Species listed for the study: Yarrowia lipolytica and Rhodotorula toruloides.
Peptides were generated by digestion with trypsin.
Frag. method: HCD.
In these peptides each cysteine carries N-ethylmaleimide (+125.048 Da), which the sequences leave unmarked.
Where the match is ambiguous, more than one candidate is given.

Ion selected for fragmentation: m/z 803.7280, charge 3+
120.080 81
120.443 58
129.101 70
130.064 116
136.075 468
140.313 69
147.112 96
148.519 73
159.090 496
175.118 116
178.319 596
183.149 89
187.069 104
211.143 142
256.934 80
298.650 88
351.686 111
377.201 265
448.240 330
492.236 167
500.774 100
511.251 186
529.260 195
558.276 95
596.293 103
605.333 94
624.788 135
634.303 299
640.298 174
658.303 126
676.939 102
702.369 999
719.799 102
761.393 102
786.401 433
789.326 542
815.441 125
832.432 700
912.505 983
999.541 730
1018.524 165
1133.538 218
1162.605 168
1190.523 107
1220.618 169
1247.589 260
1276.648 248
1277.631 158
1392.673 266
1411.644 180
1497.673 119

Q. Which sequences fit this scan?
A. QRLESFAWDGGYSPLPLTEDK - very high

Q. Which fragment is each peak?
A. 702.369 [y6+], 912.505 [y8+], 999.541 [y9+], 832.432 [b7+], 159.090 [Imm-W], 136.075 [Imm-Y], 448.240 [y8-NH3++], 1247.589 [b11+], 1276.648 [y12+], 1133.538 [b9+], 1162.605 [y10+], 492.236 [y4+], 1018.524 [b8+], 211.143 [int PL], 815.441 [y7+], 1497.673 [b13+], 351.686 [y6++], 761.393 [b6+], 147.112 [y1+], 558.276 [b9-H2O++], 183.149 [int PL-CO], 120.080 [Imm-F], 129.101 [y1-H2O+]

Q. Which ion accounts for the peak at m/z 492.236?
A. The identity of the m/z 492.236 peak is y4+: the last 4 residues (TEDK), charge 1+.